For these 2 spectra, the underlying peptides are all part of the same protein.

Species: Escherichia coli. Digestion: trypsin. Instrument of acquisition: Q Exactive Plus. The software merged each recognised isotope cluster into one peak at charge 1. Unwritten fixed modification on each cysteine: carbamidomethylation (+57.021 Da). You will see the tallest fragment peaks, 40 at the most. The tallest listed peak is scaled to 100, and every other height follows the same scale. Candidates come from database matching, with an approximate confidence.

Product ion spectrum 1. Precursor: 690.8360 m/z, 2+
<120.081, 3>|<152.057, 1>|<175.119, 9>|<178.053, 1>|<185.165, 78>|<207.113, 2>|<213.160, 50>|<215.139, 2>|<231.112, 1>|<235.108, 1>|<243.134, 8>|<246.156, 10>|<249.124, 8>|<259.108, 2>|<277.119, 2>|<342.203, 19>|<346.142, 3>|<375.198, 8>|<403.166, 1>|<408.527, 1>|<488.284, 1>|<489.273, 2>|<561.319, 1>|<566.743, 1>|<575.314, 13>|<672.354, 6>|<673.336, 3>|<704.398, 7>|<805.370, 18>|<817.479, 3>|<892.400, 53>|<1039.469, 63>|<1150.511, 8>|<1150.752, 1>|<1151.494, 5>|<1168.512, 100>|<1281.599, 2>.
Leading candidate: VIEFSDDSIEAR (firm)
Fragment matches: 1168.512 is y10, 185.165 is a2, 1039.469 is y9, 892.400 is y8, 213.160 is b2, 342.203 is b3, 805.370 is y7, 575.314 is y5, 246.156 is y2, 175.119 is y1, 375.198 is y3, 1150.511 is y10-H2O, 243.134 is int. IE, 249.124 is int. EF-CO, 1151.494 is y10-NH3, 120.081 is F immonium, 277.119 is int. EF, 1281.599 is y11, 207.113 is int. FS-CO, 215.139 is int. IE-CO, 489.273 is b4, 259.108 is int. EF-H2O, 488.284 is y4, 235.108 is int. FS

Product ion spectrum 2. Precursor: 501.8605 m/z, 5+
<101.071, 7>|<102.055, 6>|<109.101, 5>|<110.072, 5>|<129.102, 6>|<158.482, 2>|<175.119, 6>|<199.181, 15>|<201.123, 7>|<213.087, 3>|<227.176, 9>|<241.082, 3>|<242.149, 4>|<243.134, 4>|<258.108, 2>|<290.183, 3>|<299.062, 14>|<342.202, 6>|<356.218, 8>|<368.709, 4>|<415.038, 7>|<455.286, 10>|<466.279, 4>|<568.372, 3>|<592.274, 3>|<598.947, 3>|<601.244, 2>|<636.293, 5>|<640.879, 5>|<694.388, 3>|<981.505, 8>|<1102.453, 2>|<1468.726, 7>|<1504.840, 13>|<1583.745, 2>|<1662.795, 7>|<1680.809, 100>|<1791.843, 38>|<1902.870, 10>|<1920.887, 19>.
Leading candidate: ILEVLQEPDNHHVSAEDLYKR (firm)
Fragment matches: 1680.809 is y14, 1791.843 is y15-H2O, 1920.887 is y16-NH3, 199.181 is a2, 455.286 is b4, 227.176 is b2, 356.218 is b3, 981.505 is y8, 101.071 is Q immonium, 1662.795 is y14-H2O, 1468.726 is y12, 175.119 is y1, 102.055 is E immonium, 342.202 is int. LEV, 110.072 is H immonium, 466.279 is y3, 243.134 is int. LE, 242.149 is int. LQ, 213.087 is int. PD, 694.388 is y5, 290.183 is y4++, 568.372 is b5, 1583.745 is y13, 258.108 is int. QE, 601.244 is int. PDNHH

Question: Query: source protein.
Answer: Ferric uptake regulation protein (fur, P0A9B1).

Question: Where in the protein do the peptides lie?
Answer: ILEVLQEPDNHHVSAEDLYKR (22-42), VIEFSDDSIEAR (99-110).

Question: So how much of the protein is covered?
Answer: 22% coverage, from 33 of 148 residues.